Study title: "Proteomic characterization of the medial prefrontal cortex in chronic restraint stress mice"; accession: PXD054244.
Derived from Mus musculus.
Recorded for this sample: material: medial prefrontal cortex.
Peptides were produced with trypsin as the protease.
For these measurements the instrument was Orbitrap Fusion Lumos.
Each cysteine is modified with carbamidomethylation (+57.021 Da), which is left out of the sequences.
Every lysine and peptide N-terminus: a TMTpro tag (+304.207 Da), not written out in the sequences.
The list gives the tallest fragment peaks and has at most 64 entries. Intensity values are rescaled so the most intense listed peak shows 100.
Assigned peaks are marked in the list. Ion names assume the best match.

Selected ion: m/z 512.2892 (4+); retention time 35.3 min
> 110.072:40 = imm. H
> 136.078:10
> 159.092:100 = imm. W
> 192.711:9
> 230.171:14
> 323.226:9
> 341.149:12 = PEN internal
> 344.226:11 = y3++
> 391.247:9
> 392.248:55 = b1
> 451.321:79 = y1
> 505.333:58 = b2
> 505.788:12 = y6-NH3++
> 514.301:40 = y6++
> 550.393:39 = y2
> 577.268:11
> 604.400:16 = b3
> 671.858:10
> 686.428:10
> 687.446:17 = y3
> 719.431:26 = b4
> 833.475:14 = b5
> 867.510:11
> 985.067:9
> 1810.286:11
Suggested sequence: SIVDNWPENHVK
Assignment confidence: 0.99
Elemental formula: C80[13C]14H146N20[15N]4O26 | Explained intensity: 82% | Cleavages seen: 9 of 11 | Source protein: NAD-dependent malic enzyme, mitochondrial (Me2, Q99KE1) | Species: Mus musculus | Observed mass: 2045.128 Da